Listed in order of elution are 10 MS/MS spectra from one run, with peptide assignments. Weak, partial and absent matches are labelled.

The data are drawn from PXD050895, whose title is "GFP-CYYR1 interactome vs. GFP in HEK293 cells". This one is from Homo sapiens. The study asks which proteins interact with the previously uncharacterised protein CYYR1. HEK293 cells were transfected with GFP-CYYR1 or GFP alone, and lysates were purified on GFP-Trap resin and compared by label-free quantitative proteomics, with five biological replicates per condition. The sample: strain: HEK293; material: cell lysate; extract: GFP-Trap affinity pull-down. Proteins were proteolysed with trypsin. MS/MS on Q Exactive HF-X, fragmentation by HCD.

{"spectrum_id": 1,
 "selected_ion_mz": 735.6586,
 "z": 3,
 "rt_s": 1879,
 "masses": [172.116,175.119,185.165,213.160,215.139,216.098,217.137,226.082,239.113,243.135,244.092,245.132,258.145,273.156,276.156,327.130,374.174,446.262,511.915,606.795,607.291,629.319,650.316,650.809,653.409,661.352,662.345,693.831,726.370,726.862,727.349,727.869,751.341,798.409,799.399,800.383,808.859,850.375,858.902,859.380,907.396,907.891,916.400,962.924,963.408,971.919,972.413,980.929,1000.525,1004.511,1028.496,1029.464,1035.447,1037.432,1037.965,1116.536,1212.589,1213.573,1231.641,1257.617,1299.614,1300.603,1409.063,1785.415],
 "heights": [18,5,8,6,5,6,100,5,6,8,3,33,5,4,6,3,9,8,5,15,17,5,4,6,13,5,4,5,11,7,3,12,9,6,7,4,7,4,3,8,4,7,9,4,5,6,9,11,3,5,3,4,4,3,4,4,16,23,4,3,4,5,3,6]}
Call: MLENTDN(+0.98)SSPSTEHSQGLEK (good) / MLENTDNSSPSTEHSQ(+0.98)GLEK (speculative)
The fragments leave the site open.
Theoretical neutral mass: 2203.9539 Da
Ion assignments for the first candidate: int LE-CO 215.139, int NT 216.098, a2+ 217.137, int EN-H2O 226.082, int LE 243.135, int EN 244.092, b2+ 245.132, y2-H2O+ 258.145, y2+ 276.156, b3+ 374.174, y4+ 446.262, y11++ 606.795, y11++ isotope 607.291, y12++ 650.316, y6+ 661.352, y13++ 693.831, y14++ 751.341, y7+ 798.409, y15++ 808.859, y16-H2O++ 850.375, y16++ 859.380, y17-H2O++ 907.396, y17-NH3++ 907.891, y17++ 916.400, y18-H2O++ 971.919, y18-NH3++ 972.413, y18++ 980.929, y9+ 1028.496, y11+ 1212.589, y12+ 1299.614

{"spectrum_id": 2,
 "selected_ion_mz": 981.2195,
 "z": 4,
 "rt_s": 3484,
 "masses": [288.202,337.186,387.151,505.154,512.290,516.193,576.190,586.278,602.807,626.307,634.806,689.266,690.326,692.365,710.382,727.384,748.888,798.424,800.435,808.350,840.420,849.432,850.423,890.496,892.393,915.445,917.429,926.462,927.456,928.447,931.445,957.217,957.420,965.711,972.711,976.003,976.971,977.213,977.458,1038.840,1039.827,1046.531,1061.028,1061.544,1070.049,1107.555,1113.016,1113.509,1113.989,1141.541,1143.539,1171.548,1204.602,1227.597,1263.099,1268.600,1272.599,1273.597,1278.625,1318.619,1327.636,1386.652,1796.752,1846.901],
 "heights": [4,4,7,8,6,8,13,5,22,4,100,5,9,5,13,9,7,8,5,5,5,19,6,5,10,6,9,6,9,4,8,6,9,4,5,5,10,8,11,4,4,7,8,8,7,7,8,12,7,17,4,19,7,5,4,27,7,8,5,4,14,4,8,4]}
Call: NS(+79.97)PVTKTPPRDLPTIPGVTSPSSDEPPM(+15.99)EASQSHLR (fair) / NSPVTKT(+79.97)PPRDLPTIPGVTSPSSDEPPM(+15.99)EASQSHLR (speculative) / NSPVT(+79.97)KTPPRDLPTIPGVTSPSSDEPPM(+15.99)EASQSHLR (speculative)
The fragments leave the site open.
Ion assignments for the first candidate: y2+ 288.202, int PSSD 387.151, y4+ 512.290, int PSSDE 516.193, y10++ 586.278, y11-CH4SO++ 602.807, y11++ 634.806, y12-H2O++ 690.326, b7-H3PO4+ 710.382, y6+ 727.384, y7+ 798.424, b15-H3PO4++ 800.435, b7+ 808.350, b15-H2O++ 840.420, b15++ 849.432, y16++ 892.393, b17++ 926.462, y8+ 927.456, b18++ 976.003, precursor-NH3++++ 976.971, y29+++ 1038.840, b20-H2O++ 1061.028, b20-NH3++ 1061.544, b20++ 1070.049, y10-CH4SO+ 1107.555, y21++ 1113.016, y21++ isotope 1113.509, b10-NH3+ 1141.541, y10+ 1171.548, y11-CH4SO+ 1204.602, b24++ 1263.099, y11+ 1268.600, b11+ 1273.597, b25-H2O++ 1318.619, b25++ 1327.636, b12+ 1386.652

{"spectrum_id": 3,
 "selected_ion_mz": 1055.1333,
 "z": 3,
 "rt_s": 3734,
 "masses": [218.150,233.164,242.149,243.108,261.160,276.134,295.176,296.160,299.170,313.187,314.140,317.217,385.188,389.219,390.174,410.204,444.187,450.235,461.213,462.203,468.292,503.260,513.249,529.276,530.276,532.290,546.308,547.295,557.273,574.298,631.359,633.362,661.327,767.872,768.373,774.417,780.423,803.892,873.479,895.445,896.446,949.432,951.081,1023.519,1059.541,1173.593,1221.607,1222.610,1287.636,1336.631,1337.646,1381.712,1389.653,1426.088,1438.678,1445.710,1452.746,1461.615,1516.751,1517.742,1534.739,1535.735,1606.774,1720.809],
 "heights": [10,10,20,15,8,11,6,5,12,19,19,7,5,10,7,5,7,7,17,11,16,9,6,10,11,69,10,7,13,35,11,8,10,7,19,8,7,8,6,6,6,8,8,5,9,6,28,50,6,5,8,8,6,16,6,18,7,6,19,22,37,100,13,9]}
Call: QLAPGM(+15.99)VQQMQS(-18.01)VCSDCNGEGEVINEKDR (speculative) / QLAPGMVQQM(+15.99)QSVCSDCNGE(-18.01)GEVINEKDR (speculative) / QLAPGMVQQM(+15.99)QS(-18.01)VCSDCNGEGEVINEKDR (speculative) / QLAPGMVQQM(+15.99)QSVCS(-18.01)DCNGEGEVINEKDR (speculative)
The fragments leave the site open.
Ion assignments for the first candidate: b2+ 242.149, b3-H2O+ 295.176, b3-NH3+ 296.160, b3+ 313.187, b5-NH3+ 450.235, y4-H2O+ 529.276, y9++ 530.276, y5+ 661.327, y6+ 774.417, y7+ 873.479, y9+ 1059.541, y26++ 1426.088, y27++ 1461.615

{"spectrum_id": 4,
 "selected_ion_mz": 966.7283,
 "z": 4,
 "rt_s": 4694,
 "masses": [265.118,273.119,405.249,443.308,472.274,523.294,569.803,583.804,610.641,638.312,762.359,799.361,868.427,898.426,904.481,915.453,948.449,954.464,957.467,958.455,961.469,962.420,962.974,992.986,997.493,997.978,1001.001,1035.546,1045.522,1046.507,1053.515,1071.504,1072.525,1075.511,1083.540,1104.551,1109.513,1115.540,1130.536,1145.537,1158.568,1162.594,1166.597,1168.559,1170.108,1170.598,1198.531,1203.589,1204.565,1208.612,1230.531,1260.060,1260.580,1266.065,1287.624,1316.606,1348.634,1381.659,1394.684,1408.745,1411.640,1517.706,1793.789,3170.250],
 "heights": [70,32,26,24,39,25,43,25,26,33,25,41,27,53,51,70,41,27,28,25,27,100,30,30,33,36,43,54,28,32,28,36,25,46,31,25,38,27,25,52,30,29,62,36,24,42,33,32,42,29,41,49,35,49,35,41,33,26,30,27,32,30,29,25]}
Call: KYLKPSGNMFPTIGDVHLAPFTDEQLYM(+15.99)EQFTK with an M+2 precursor (fair) / KYLKPSGNMFPTIGDVHLAPFTDEQ(+0.98)LYM(+15.99)EQFTK with an M+1 precursor (speculative)
A deamidated peptide is hard to tell from a heavier isotope of the unmodified one.
Ion assignments for the first candidate: b3+ 405.249, y4+ 523.294, b10++ 583.804, y6+ 799.361, y7-CH4SO+ 898.426, y24+++ 948.449, y7+ 962.420, b19++ 1035.546, y8+ 1075.511, b10+ 1166.597, y9+ 1203.589, y23++ 1348.634

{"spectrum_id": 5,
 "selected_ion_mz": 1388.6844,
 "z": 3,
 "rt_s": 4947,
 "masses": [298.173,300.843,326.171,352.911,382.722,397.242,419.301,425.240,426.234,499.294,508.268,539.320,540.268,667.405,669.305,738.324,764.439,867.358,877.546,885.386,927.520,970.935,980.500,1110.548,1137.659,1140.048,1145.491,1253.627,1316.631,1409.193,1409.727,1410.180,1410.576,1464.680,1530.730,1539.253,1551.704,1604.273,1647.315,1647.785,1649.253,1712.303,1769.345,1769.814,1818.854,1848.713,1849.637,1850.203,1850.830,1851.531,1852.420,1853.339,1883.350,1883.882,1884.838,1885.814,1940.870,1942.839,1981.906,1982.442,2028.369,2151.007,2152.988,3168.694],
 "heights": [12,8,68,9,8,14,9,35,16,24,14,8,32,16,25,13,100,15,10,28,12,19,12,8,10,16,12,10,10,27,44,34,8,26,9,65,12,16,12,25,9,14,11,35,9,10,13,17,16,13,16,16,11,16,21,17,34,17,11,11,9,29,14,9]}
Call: SIPVEVDESEPYPSQLLKPIPEYSPEEESEPPAPNIR with an M+2 precursor (good)
Theoretical neutral mass: 4161.0318 Da
Ion assignments: b3+ 298.173, y7++ 382.722, b4+ 397.242, y4+ 499.294, b5-H2O+ 508.268, int PSQLLK 667.405, int PVEVDE 669.305, y7+ 764.439, y17++ 970.935, y9+ 980.500, y20++ 1140.048, y25++ 1409.193, y13+ 1464.680, y27-NH3++ 1530.730, y27++ 1539.253, y14+ 1551.704, y29++ 1647.315, y31++ 1769.345, y32++ 1818.854, y33++ 1883.350, b17+ 1883.882, y17+ 1940.870, y19+ 2151.007

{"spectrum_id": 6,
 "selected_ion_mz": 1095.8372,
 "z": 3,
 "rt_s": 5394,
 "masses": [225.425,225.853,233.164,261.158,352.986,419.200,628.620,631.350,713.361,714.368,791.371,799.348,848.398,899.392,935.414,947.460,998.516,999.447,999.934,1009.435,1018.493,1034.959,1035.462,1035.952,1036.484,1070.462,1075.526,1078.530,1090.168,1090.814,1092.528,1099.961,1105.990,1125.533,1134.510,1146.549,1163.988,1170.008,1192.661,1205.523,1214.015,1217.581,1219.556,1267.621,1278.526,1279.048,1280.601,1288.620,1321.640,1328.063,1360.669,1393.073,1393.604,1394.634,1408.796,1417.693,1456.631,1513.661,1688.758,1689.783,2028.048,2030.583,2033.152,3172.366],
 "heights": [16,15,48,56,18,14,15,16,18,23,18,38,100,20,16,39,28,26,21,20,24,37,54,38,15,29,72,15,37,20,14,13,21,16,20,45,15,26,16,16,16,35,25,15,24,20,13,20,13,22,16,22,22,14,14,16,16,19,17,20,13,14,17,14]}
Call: FLLQEVETQEGLGDAEAEAAAGAVGGGGTSAWR + a calcium ion in place of two protons (+37.947 Da) (site open) (tentative)
Ion assignments: a2+ 233.164, b2+ 261.158, b5+ 631.350, y8+ 791.371, y9+ 848.398, y10+ 947.460, y11+ 1018.493, y23++ 1034.959, y23++ isotope 1035.462, y12+ 1075.526, precursor-NH3+++ 1090.168, y13+ 1146.549, y26-NH3++ 1205.523, y26++ 1214.015, b10+ 1217.581, y27++ 1278.526, y15+ 1288.620, y28++ 1328.063, y16+ 1417.693, y30++ 1456.631, y19+ 1688.758

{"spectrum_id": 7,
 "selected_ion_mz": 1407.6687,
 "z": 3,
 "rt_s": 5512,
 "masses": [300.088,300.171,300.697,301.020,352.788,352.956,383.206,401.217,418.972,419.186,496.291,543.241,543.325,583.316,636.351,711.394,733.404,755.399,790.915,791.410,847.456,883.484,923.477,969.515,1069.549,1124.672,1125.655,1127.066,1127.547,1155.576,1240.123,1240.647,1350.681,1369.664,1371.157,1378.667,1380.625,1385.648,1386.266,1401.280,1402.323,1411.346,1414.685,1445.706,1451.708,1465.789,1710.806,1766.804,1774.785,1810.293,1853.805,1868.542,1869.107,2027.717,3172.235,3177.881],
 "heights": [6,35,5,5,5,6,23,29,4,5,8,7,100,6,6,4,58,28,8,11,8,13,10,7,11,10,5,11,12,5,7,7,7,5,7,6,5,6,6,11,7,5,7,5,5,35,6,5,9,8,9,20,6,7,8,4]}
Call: LWTLSAN(+0.98)DMEDDSM(+15.99)DLIDSDELLDPEDLKKPDPASLR with an M+1 precursor (fair) / LWTLSANDMEDDSM(+15.99)DLIDSDELLDPEDLKKPDPASLR with an M+2 precursor (speculative)
A deamidated peptide is hard to tell from a heavier isotope of the unmodified one.
Ion assignments for the first candidate: b2+ 300.171, b3-H2O+ 383.206, b3+ 401.217, b4-H2O+ 496.291, y5+ 543.325, b5-H2O+ 583.316, y13++ 733.404, y7+ 755.399, y14++ 790.915, y14++ isotope 791.410, y15++ 847.456, y8+ 883.484, y19++ 1069.549, y10+ 1124.672, y20++ 1127.066, y24++ 1371.157, y25++ 1414.685, y13+ 1465.789, y31++ 1774.785, y32++ 1810.293, y33++ 1853.805

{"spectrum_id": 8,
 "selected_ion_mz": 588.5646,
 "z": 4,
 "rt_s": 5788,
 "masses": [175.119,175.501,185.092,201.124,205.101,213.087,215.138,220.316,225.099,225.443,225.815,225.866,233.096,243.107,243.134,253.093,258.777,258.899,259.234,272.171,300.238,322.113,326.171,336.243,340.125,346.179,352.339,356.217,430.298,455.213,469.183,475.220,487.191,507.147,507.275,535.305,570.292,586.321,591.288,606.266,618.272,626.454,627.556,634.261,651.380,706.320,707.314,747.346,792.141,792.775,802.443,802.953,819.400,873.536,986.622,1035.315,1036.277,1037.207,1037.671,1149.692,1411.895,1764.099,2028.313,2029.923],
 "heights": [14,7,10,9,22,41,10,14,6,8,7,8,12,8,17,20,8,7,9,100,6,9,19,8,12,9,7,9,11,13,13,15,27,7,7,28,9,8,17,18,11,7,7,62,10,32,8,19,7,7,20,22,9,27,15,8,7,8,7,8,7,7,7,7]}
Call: DHSFFIPDIEYLSDIKGLIK with an M+1 precursor (firm)
Theoretical neutral mass: 2349.2256 Da
Ion assignments: a2+ 225.099, b2+ 253.093, b3-H2O+ 322.113, int IPD 326.171, y6++ 336.243, b3+ 340.125, y4+ 430.298, int PDIE 455.213, b4-H2O+ 469.183, b4+ 487.191, y14+++ 535.305, a5+ 606.266, int PDIEY 618.272, b5+ 634.261, b6+ 747.346, y14++ 802.443, y8+ 873.536, y9+ 986.622, y10+ 1149.692

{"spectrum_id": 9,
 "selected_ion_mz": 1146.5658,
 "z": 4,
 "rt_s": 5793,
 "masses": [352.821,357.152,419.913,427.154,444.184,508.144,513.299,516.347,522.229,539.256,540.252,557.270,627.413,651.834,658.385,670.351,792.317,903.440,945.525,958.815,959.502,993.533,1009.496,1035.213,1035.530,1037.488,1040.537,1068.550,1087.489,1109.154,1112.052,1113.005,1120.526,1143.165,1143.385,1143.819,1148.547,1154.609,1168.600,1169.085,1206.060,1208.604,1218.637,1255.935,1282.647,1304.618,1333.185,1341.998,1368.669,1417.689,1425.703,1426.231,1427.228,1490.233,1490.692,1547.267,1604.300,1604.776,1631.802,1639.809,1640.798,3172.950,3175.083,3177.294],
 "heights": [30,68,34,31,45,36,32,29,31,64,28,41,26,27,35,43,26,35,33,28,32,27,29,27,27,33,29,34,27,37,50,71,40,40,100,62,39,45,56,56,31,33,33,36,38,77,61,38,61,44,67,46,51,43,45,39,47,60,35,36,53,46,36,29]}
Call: NNQSIIFENNQADLENATEVLSGYLERDISQDSLQDIKQK with an M+3 precursor (fair)
Ion assignments: b3+ 357.152, b4-NH3+ 427.154, b4+ 444.184, y4+ 516.347, b5-H2O+ 539.256, b5-NH3+ 540.252, b5+ 557.270, b6+ 670.351, y18++ 1068.550, y19++ 1112.052, y20++ 1168.600, y22++ 1282.647, y23++ 1333.185, y35+++ 1341.998, y25++ 1425.703, y26++ 1490.233, y28++ 1604.300, y29++ 1639.809

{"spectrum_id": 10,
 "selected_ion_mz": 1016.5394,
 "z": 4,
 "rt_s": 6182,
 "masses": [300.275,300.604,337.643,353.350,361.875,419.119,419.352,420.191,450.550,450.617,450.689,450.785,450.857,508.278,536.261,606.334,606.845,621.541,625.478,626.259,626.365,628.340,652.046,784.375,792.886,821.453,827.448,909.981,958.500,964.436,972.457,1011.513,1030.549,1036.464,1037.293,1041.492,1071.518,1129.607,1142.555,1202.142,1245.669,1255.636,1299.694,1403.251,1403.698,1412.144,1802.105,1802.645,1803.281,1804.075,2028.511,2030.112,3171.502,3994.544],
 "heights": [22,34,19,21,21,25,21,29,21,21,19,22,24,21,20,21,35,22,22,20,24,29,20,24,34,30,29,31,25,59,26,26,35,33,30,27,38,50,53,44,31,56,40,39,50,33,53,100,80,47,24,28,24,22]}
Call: TLRVEEVEDAISQTSQTLQLLIEHDPVSQRLDQLR with an M+3 precursor (tentative)
Ion assignments: y8++ 508.278, b9++ 536.261, y10++ 606.334, b7+ 827.448, y15++ 909.981, precursor-NH3++++ 1011.513, y17++ 1030.549, b9+ 1071.518, b10+ 1142.555, b11+ 1255.636